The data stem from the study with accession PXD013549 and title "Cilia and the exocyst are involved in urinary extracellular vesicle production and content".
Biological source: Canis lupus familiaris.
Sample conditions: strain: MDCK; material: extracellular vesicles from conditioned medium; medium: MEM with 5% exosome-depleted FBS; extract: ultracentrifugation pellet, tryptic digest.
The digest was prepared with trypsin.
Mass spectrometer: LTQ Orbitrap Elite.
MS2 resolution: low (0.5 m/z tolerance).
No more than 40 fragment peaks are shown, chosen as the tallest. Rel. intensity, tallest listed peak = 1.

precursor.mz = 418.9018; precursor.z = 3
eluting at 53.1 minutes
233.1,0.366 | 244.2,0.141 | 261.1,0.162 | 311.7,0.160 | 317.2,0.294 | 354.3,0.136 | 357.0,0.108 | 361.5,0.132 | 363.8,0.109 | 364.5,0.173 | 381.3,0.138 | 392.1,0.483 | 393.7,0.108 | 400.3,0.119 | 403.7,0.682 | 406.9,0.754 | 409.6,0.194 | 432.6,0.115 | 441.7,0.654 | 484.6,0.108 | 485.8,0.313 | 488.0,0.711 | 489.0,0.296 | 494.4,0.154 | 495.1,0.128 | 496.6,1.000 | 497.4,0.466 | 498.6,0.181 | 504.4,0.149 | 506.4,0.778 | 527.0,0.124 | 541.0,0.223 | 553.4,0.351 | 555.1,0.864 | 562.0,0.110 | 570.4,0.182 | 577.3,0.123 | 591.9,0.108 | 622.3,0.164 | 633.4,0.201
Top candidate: (+57.02)-GEHLKPEFLK
Estimated probability: 60%
Competing matches: GE(+57.02)HLKPEFLK (20%)
Same sequence; the site is what is uncertain.
Precursor neutral mass: 1253.684 Da
What each peak is (first sequence): 633.4 = y5, 317.2 = y5++, 506.4 = y8++ +HLK, 244.2 = b2 +(+57.02)-GE, 494.4 = b4 +HL, 622.3 = b5 +K, 311.7 = b5++, 555.1 = b9++, 381.3 = b3 or y6++